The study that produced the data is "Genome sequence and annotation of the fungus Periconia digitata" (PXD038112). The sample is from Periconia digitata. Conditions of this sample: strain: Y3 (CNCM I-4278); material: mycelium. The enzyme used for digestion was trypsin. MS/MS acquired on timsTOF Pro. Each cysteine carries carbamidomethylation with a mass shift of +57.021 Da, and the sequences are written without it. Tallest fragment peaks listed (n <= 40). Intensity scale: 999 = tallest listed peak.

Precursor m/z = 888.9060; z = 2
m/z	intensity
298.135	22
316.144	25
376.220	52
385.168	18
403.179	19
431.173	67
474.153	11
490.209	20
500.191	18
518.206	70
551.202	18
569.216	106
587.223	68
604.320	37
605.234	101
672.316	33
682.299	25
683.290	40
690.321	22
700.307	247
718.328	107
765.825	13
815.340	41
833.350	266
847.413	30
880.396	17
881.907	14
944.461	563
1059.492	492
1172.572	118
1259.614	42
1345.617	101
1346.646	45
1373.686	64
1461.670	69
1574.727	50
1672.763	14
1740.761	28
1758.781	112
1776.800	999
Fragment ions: 376.22 [y4]; 604.32 [y6]; 847.41 [y8]; 944.46 [y9]; 1059.49 [y10]; 1172.57 [y11]; 1259.61 [y12]; 1346.65 [y13]; 1461.67 [y14]; 1574.73 [y15]; 316.14 [b3]; 431.17 [b4]; 518.21 [b5]; 605.23 [b6]; 718.33 [b7]; 833.35 [b8]; 298.14 [b3-18]; 500.19 [b5-18]; 587.22 [b6-18]; 700.31 [b7-18]; 815.34 [b8-18]; 403.18 [a4]; 490.21 [a5]; 880.40 [parent-17^2]; 1776.80 [parent]
Peptide call: DSIDSSIDPENEVTGAK [firm]
Formula: C72H117N19O33 | Explained intensity: 85% | Cleavages seen: 10 of 16 | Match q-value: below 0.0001 | Species: Periconia digitata | Order not fixed by the main ion series: D1-S2, E10-N11, E12-V13, T14-K17